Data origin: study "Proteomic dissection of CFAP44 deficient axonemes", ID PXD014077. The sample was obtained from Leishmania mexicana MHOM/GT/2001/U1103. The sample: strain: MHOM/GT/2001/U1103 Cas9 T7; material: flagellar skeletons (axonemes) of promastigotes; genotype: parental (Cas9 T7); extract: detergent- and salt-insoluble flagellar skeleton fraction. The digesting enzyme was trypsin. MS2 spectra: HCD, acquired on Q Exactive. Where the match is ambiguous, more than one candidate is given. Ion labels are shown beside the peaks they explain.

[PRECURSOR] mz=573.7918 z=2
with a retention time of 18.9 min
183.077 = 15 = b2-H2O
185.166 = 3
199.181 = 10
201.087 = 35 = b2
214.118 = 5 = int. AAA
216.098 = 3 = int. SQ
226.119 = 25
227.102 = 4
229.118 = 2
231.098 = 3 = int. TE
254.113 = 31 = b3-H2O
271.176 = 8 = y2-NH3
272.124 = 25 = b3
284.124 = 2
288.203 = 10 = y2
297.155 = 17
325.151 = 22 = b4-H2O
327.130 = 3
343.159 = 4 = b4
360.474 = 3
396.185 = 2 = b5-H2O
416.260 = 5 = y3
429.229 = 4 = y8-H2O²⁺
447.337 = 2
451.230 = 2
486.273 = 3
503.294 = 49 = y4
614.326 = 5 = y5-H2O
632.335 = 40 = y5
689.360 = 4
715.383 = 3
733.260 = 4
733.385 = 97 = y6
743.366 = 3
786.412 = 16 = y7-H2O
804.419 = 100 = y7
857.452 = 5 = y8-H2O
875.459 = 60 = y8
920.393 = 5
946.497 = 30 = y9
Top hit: EAAAATESQIR [almost certain]
Modified residues: none; Elemental formula: C46H79N15O19; Calculated monoisotopic mass: 1145.5677 Da; Cleavages seen: 8 of 10; Neutral mass: 1145.569 Da; Order not fixed by the main ion series: E1-A2, I10-R11